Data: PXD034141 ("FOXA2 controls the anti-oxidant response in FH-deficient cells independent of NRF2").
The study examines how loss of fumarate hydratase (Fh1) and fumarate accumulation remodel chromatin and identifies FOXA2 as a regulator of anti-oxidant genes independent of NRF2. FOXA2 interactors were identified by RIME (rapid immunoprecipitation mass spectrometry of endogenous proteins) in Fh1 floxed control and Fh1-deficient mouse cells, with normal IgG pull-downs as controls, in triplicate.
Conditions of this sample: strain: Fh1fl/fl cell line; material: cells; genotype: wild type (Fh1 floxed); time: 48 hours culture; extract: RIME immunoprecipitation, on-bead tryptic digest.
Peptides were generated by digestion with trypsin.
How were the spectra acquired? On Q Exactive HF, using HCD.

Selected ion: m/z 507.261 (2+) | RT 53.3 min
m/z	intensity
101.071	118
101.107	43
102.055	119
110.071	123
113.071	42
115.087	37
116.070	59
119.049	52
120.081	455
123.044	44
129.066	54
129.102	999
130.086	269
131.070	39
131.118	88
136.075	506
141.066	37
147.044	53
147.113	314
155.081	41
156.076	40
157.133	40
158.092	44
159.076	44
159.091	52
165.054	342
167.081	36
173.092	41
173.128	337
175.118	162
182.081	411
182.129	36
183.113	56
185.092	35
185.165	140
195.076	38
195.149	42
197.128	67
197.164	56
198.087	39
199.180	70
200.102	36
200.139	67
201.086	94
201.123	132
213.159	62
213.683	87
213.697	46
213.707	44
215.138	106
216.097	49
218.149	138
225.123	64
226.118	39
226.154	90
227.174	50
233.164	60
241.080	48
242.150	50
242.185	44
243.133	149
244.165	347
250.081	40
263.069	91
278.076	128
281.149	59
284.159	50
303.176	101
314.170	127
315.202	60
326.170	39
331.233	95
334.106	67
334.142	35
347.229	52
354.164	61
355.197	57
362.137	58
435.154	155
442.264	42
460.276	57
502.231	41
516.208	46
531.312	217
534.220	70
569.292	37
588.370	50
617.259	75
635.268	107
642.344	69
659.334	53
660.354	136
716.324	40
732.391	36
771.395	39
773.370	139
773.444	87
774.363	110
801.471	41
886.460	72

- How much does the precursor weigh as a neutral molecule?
  Neutral mass = 2 × (m/z − 1.00728) = 1012.507 Da.

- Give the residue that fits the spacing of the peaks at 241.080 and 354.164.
  The difference is 113.084, which corresponds to leucine or isoleucine (L/I), residue mass 113.084.

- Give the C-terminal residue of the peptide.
  Lysine (K).

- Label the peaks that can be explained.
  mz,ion
129.102,y1-H2O
147.113,y1
130.086,y1-NH3
531.312,y5
218.149,y2
660.354,y6
201.123,y2-NH3
102.055,E immonium
101.071,Q immonium
331.233,y3
773.444,y7
642.344,y6-H2O
200.139,y2-H2O
354.164,b3
460.276,y4
241.080,b2
101.107,K immonium
442.264,y4-H2O
326.170,a3

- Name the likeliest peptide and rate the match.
  (-17.03)-QELEAELAK
Reliability: very strong, 99%

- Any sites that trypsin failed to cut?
  Zero.

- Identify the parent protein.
  Plectin (Plec, Q9QXS1), residues 1896 to 1904.

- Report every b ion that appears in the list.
  b2 and b3.